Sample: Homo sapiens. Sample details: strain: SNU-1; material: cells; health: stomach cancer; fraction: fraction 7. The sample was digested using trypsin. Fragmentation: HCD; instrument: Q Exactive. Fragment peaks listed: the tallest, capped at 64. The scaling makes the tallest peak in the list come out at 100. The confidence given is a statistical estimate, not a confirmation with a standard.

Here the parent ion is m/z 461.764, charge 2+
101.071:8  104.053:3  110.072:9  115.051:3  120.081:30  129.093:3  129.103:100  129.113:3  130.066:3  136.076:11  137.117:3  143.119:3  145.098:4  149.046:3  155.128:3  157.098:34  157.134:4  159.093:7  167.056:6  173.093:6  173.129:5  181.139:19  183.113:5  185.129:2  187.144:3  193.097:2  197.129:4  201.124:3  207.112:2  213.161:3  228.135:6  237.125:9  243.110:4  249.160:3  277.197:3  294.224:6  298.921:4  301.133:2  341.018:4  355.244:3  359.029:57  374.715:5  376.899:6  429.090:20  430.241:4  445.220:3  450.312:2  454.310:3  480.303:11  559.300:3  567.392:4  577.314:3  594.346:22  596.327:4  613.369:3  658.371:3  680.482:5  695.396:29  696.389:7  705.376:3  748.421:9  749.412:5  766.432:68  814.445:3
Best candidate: GVATNWLR[Label:13C(6)] - 99%
Modifications: a heavy SILAC label on R8 | Theoretical neutral mass: 921.5128 Da | Explained intensity: 55% | Cleavages seen: 6 of 7 | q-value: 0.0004 | Protein: NADPH--cytochrome P450 reductase (POR, P16435) | Protein's organism: Homo sapiens | Order not shown by the fragments: G1-V2
Interpreted peaks: y_1 +R[Label:13C(6)] (181.14), y_2 +L (294.22), y_3 +W (480.30), y_4 +N (594.35), y_5 +T (695.40), y_6 +A (766.43), b_2 +GV (157.10), b_3 +A (228.14), y_2-NH3 (277.20), y_4-NH3 (577.31), y_6-H2O (748.42), y_6-NH3 (749.41), y_6-H2O 2+ (374.72), a_2 (129.10), int AT-CO (145.10), int AT (173.09), int NW (301.13), imm(W) (159.09)